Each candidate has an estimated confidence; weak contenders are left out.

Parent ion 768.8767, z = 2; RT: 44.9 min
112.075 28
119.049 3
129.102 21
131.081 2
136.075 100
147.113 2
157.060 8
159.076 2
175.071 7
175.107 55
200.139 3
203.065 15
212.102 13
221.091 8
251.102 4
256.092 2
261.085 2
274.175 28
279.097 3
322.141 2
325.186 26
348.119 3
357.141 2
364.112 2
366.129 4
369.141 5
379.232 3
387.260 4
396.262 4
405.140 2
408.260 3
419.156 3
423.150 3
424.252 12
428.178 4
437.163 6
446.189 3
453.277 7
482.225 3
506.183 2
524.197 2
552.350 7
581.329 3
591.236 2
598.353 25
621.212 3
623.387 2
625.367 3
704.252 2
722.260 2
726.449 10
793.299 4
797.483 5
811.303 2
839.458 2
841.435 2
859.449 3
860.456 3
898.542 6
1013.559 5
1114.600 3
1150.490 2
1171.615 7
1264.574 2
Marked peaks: none
Suggested sequence: no reliable match
Neutral mass: 1535.739 Da

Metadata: The sample material stems from Nitrospira moscoviensis. The sample: run type: fraction series; strain: M-1; genome: NZ_CP011801.1; material: cells; medium: NOB mineral salts medium with nitrite; setting: membrane bioreactor, steady state; extract: soluble protein fraction, high pH reversed-phase fractionated; fraction: high pH fraction 2. The proteins underwent trypsin digestion. Instrument = Q Exactive.